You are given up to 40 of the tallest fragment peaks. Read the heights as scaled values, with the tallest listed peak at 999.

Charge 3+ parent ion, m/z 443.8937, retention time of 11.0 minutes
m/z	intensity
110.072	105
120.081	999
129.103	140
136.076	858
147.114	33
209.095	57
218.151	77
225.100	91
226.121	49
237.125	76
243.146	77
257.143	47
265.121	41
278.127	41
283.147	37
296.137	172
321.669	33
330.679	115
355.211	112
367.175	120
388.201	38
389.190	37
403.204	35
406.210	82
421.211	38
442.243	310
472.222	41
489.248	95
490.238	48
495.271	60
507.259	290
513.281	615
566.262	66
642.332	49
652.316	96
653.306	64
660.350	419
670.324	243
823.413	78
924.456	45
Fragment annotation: y(1) at 147.114, y(2) at 218.151, y(3) at 355.211, y(4) at 442.243, y(5) at 513.281, y(5)++ at 257.143, y(6) at 660.350, y(6)++ at 330.679, y(7) at 823.413, y(8) at 924.456, b(2) at 243.146, b(3) at 406.210, b(4) at 507.259, b(5) at 670.324, y(1)-H2O at 129.103, y(5)-H2O at 495.271, y(7)-H2O++ at 403.204, b(2)-NH3 at 226.121, b(3)-H2O at 388.201, b(4)-H2O at 489.248, b(5)-H2O at 652.316, a(5) at 642.332, internal SH at 225.100, internal YT-CO at 237.125, internal YT at 265.121, internal ASH-H2O at 278.127, internal ASH at 296.137, internal ASHA at 367.175, imm(H) at 110.072, imm(F) at 120.081, imm(Y) at 136.076
Peptide matches:
  NKYTYFASHAK	near certain
PTMs: none
Molecular formula: C62H88N16O17
Precursor error: +6.0 ppm
Intensity explained: 93%
Bonds covered: 9 of 10
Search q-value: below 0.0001
Organism: Acididesulfobacillus acetoxydans
Precursor neutral mass: 1328.659 Da

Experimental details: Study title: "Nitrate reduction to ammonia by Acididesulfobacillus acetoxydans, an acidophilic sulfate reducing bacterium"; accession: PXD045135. Source organism: Acididesulfobacillus acetoxydans. Conditions of this sample: strain: DSM 29876; material: cells; medium: anoxic basal medium with glycerol and yeast extract; time: mid-exponential phase; treatment: nitrate as electron acceptor (20 mM nitrate). The protein sample was treated with trypsin for digestion. Mass spectrometer Orbitrap Exploris 480, fragmentation HCD.